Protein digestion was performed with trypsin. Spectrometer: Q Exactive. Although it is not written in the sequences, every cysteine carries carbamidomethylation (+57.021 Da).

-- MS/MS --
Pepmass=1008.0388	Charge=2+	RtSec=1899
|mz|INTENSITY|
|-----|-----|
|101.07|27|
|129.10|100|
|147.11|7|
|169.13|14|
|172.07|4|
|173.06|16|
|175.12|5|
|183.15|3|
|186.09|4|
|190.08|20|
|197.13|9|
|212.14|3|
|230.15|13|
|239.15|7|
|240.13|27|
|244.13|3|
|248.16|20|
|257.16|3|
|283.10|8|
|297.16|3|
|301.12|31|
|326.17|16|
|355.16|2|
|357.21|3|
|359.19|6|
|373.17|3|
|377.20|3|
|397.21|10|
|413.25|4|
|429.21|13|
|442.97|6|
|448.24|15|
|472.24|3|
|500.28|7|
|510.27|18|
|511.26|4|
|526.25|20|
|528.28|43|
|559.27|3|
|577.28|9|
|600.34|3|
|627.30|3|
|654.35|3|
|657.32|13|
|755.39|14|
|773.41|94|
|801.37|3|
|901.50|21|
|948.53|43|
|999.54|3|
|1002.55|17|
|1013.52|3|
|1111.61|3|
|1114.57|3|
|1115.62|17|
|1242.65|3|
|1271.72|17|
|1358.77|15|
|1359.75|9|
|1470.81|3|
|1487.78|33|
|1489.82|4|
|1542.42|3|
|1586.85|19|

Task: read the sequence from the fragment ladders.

The precursor ion (m/z 1008.0388, charge 2+) has a neutral mass of 2014.063 Da.

In the y series, reading runs from the C-terminus and begins at water plus a proton (19.018):
y1 147.11: +128.09 = K
y2 248.16: +101.05 = T
y3 377.20: +129.04 = E
y4 448.24: +71.04 = A
y5 577.28: +129.04 = E
y7 773.41: +196.13 = a gap that fits P + V (order open)
y8 901.50: +128.09 = K
y9 1002.55: +101.05 = T
y10 1115.62: +113.07 = L/I
y(n) 1271.72: +156.10 = a gap that fits R, or G + V (order open)
y(n) 1358.77: +87.05 = S
Between the last y ion and the whole peptide (MH+): 656.30 = a stretch of undetermined residues

b ladder, starting at 1.007 for a proton, read from the N-terminus:
b2 173.06: +172.05 = a gap that fits D + G (order open)
b3 301.12: +128.06 = Q
b4 429.21: +128.09 = K
b5 528.28: +99.07 = V
b6 657.32: +129.04 = E
b8 801.37: +144.05 = a gap that fits G + S (order open)
b10 1013.52: +212.15 = a gap that fits L/I + V (order open)
b11 1114.57: +101.05 = T
b12 1242.65: +128.08 = K

Across the two ladders, b 801.37 to the complement of y 1271.72: 57.01 = G
Across the two ladders, b 801.37 to the complement of y 1115.62: 99.09 = V

Result: [gap 172.05]QKVESGVLTK[gap 196.13]EAETK, incomplete where a mass is shown. Read L as L or I.

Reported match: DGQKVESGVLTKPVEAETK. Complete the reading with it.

172.05 = DG (calculated 172.048)
196.13 = PV (calculated 196.121)
Whole peptide: calculated 2014.058 Da, measured 2014.063.

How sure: very high
Peak assignments: 101.07 imm Q | 129.10 y1-H2O | 147.11 y1 | 169.13 int. PV-CO | 173.06 b2 | 186.09 int. GQ | 197.13 int. PV | 230.15 y2-H2O | 244.13 int. SGV | 248.16 y2 | 257.16 int. QK | 283.10 b3-H2O | 301.12 b3 | 326.17 int. PVE | 357.21 int. KVE | 359.19 y3-H2O | 373.17 int. VESG | 377.20 y3 | 397.21 int. PVEA | 413.25 int. GQKV | 429.21 b4 | 448.24 y4 | 500.28 a5 | 510.27 b5-H2O | 511.26 b5-NH3 | 526.25 int. PVEAE | 528.28 b5 | 559.27 y5-H2O | 577.28 y5 | 627.30 int. PVEAET | 657.32 b6 | 755.39 y7-H2O | 773.41 y7 | 801.37 b8 | 901.50 y8 | 999.54 precursor-NH3²⁺ | 1002.55 y9 | 1013.52 b10 | 1114.57 b11 | 1115.62 y10 | 1242.65 b12 | 1271.72 y12 | 1358.77 y13 | 1487.78 y14 | 1586.85 y15